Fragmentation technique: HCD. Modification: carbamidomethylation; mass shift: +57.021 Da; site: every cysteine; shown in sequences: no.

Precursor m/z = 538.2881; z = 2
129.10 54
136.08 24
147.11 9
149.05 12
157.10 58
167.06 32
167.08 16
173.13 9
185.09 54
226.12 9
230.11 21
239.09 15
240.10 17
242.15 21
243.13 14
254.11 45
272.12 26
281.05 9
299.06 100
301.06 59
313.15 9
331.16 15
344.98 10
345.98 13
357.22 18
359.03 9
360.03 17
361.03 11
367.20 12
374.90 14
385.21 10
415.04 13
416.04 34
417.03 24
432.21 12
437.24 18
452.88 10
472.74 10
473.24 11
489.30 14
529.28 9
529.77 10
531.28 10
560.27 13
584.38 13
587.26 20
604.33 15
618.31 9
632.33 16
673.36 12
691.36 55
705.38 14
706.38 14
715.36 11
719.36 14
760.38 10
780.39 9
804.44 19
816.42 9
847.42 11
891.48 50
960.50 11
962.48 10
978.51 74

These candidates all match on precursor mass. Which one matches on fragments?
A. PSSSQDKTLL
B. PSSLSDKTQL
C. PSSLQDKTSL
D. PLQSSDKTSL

B, i.e. PSSLSDKTQL. b and y ions matched: 6 for A, 13 for B, 8 for C and 2 for D.

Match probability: 0.99
Peaks accounted for: a2 at 157.10, b2-H2O at 167.08, b2 at 185.09, int(TQ) at 230.11, y2-H2O at 242.15, y2-NH3 at 243.13, b3-H2O at 254.11, b3 at 272.12, int(SDK-H2O) at 313.15, int(SDK) at 331.16, a4 at 357.22, b4-H2O at 367.20, b4 at 385.21, int(SDKT) at 432.21, y8-H2O++ at 437.24, b9++ at 472.74, int(DKTQ) at 473.24, y4 at 489.30, prec-H2O++ at 529.28, prec-NH3++ at 529.77, b6 at 587.26, y5 at 604.33, y6-H2O at 673.36, y6 at 691.36, b7 at 715.36, y7 at 804.44, b8 at 816.42, y8 at 891.48, y9-H2O at 960.50, y9 at 978.51